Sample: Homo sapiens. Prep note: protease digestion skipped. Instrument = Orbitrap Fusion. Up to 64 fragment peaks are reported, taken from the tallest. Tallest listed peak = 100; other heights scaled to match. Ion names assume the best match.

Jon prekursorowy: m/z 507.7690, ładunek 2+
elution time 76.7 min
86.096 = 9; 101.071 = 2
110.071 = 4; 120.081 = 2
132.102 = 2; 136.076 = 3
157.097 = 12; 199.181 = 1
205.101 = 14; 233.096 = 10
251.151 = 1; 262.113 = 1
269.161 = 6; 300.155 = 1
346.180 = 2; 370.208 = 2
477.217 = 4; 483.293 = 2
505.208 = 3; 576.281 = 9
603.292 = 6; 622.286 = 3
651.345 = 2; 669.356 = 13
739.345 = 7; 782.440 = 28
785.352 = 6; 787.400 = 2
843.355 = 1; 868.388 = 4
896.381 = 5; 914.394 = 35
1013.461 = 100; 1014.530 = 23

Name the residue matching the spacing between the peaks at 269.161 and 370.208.
The residue matching the gap of 101.047 is threonine (T), residue mass 101.048.

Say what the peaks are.
immonium L/I at 86.096 | immonium H at 110.071 | y1+ at 132.102 | a2+ at 205.101 | b2+ at 233.096 | y2-H2O+ at 251.151 | y2+ at 269.161 | internal LGE at 300.155 | b3+ at 346.180 | y3+ at 370.208 | y4+ at 483.293 | y6-H2O+ at 651.345 | y6+ at 669.356 | y7+ at 782.440 | parent+ at 1014.530

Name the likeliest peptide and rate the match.
TMLGEITHL
Probability correct: 0.99
Close rivals: none close

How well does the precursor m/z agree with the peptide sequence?
The mass error is +1.9 ppm, as the calculated m/z is 507.7681.

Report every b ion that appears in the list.
b2 and b3.